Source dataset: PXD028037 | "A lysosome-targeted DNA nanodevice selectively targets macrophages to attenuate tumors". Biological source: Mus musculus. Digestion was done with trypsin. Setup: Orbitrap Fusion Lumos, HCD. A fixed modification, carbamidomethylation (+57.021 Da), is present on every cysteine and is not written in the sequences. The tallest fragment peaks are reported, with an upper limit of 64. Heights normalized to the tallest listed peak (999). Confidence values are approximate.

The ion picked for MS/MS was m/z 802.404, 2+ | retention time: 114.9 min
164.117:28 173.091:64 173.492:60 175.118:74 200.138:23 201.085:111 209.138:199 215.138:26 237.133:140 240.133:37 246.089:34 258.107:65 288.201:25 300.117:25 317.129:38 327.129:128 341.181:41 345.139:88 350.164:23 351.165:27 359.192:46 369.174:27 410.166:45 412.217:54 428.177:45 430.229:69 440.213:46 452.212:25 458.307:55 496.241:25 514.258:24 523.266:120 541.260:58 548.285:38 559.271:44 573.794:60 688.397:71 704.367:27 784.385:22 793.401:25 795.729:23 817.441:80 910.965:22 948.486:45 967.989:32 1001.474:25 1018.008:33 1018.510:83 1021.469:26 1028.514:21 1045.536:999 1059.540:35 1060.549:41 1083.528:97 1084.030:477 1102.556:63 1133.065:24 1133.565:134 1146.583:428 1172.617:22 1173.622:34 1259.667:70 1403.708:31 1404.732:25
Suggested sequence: AEGSITPMETEGLLR (0.99)
PTMs: none; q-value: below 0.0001
What each peak is: [(173.091, "a2"), (175.118, "y1"), (201.085, "b2"), (215.138, "IT internal"), (258.107, "b3"), (288.201, "y2"), (327.129, "b4-H2O"), (345.139, "b4"), (359.192, "GSIT internal"), (440.213, "b5-H2O"), (458.307, "y4"), (514.258, "y9-H2O(2+)"), (523.266, "y9(2+)"), (541.260, "b6-H2O"), (559.271, "b6"), (573.794, "y10(2+)"), (688.397, "y6"), (793.401, "parent-H2O(2+)"), (817.441, "y7"), (948.486, "y8"), (1028.514, "y9-NH3"), (1045.536, "y9"), (1146.583, "y10"), (1259.667, "y11"), (1403.708, "y13")]